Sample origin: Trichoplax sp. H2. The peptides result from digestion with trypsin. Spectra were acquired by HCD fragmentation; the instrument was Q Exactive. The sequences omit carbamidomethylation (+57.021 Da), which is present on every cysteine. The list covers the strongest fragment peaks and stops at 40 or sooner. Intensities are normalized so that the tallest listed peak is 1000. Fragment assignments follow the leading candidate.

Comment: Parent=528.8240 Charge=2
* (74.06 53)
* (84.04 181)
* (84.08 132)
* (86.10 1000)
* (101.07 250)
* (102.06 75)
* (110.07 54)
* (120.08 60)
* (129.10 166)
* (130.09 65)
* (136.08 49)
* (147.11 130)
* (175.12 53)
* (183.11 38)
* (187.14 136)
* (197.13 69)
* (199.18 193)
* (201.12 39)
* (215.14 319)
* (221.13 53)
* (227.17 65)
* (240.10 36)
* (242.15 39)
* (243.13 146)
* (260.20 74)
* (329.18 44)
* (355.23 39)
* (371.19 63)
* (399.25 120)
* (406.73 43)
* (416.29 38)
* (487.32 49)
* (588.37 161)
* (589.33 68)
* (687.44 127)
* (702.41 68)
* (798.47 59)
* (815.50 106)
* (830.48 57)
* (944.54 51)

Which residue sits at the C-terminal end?
That is lysine (K).

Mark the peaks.
74.06 (T immonium); 84.04 (Q-NH3 immonium); 84.08 (K-NH3 immonium); 86.10 (L/I immonium); 101.07 (Q immonium); 129.10 (y_1-H2O+); 130.09 (y_1-NH3+); 147.11 (y_1+); 199.18 (a_2+); 227.17 (b_2+); 355.23 (b_3+); 406.73 (y_7-H2O++); 589.33 (y_5+); 702.41 (y_6+); 830.48 (y_7+)

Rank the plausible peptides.
ILQITQNVK (98%)
Further peaks fit a co-eluting peptide: IEQVTAGVIK [z=2] - 243.13 (b_2+); 260.20 (y_2+); 371.19 (b_3+); 416.29 (y_4+); 487.32 (y_5+); 588.37 (y_6+); 687.44 (y_7+); 815.50 (y_8+); 944.54 (y_9+)